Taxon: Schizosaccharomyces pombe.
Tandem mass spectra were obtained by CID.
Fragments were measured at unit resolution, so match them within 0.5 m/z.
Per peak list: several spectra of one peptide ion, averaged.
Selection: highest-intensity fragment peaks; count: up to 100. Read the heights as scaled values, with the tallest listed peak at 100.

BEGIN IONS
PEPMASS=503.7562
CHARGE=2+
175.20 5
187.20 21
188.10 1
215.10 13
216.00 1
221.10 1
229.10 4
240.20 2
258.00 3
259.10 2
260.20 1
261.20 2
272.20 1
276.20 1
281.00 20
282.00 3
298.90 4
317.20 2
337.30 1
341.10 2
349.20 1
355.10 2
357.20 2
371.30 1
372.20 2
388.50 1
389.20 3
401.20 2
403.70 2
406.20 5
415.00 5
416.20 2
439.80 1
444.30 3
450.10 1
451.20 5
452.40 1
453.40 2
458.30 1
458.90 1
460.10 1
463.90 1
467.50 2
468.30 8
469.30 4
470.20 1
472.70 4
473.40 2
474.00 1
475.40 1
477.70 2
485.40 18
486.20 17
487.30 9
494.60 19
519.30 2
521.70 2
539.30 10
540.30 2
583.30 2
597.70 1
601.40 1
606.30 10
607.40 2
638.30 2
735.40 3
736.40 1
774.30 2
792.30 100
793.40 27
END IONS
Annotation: a2 = 187.20; b2 = 215.10; y4-NH3 = 389.20; b4 = 401.20; y4 = 406.20; p-H2O²⁺ = 494.60; y5 = 519.30; y6 = 606.30; y6 13C = 607.40; y7 = 735.40; y7 13C = 736.40; y8-H2O = 774.30; y8 = 792.30; y8 13C = 793.40
Sequence: TLGESLGSDK [very high]
Modified residues: none
Chemical formula: C41H71N11O18
Calculated mass: 1005.4979 Da
Protein: D-aminoacyl-tRNA deacylase (dtd1, O14274)
Location: 112-121
Stretches of unproven order: T1-L2, G7-K10